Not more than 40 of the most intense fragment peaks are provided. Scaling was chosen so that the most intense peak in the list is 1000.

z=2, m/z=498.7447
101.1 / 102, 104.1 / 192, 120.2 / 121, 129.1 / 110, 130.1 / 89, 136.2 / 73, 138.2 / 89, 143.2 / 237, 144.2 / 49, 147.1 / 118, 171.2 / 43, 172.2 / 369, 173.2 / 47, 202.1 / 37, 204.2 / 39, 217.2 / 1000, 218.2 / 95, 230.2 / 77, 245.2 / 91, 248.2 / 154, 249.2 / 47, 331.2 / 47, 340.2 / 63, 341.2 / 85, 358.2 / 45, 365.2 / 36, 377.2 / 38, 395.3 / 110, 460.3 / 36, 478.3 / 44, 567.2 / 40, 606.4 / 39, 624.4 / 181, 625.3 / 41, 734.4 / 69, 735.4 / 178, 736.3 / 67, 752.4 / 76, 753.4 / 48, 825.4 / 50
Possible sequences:
1. MIQGGDFTK (confidence 99%)
Elemental formula: C43H69N11O14S
Precursor mass error: +0.2 ppm
Explained intensity: 57%
Bond coverage: 6 of 8
Cleavage: one end was not made by the enzyme
Order not shown by the fragments: M1-I2, G5-D6
Assignments:
y1	147.1
y2	248.2
y3	395.3
y5	567.2
y6	624.4
y7	752.4
b2	245.2
y1-18	129.1
y2-18	230.2
y3-18	377.2
y6-18	606.4
y7-18	734.4
y7-17	735.4
a2	217.2
imm(F)	120.2
y6 13C	625.3
y7-17 13C	736.3
y7 13C	753.4

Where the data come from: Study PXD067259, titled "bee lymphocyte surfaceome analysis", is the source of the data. Organism of origin: Apis mellifera. The sample: material: hemocytes; extract: cell-surface tryptic shaving peptides. The proteins had been digested by trypsin. Acquisition: HCD on Orbitrap Exploris 240. MS2 resolution: low (0.5 m/z tolerance).